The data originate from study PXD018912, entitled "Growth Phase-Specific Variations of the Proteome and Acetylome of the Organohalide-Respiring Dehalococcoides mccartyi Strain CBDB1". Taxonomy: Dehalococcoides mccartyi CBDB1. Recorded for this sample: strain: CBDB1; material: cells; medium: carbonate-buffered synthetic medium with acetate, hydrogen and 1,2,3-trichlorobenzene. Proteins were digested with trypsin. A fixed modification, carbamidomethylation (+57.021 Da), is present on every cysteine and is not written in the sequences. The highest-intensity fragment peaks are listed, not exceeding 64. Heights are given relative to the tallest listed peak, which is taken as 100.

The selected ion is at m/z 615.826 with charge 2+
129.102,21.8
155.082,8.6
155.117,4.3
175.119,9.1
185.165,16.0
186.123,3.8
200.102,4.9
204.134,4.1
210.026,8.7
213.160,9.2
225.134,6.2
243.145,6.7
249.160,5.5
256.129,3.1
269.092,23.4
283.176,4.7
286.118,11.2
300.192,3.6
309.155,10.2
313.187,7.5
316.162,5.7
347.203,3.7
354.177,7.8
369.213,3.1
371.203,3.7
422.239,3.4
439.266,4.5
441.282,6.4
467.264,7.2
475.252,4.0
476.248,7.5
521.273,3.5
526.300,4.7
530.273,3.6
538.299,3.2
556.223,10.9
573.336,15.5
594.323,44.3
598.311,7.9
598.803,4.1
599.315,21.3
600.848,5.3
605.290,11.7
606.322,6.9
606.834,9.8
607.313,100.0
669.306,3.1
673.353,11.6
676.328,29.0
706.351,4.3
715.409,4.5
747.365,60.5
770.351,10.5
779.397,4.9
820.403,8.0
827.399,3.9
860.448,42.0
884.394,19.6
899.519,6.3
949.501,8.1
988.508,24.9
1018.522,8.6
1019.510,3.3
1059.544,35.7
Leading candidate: [Carbamyl]-KAQLAAEEATR
Assignment confidence: 0.85
Other possibilities: K[Carbamyl]AQLAAEEATR, probability 0.05
PTMs: carbamylation on the N-terminus
Chemical formula: C50H87N17O19
Backbone bonds with an ion: 9 of 10
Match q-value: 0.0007
Neutral mass: 1229.637 Da
Stretches of unproven order: A9-T10
Ions assigned under the best match:
- prec-NH3++, 607.313
- y7, 747.365
- y8, 860.448
- y10, 1059.544
- y6, 676.328
- y9, 988.508
- y5, 605.290
- y1, 175.119
- b3-NH3, 354.177
- int AQL, 313.187
- y4, 476.248
- b4-NH3, 467.264
- b2, 243.145
- b2-H2O, 225.134
- int AQ, 200.102
- y3, 347.203
- b3, 371.203
- y10++, 530.273
- y10-H2O++, 521.273
- b5-NH3, 538.299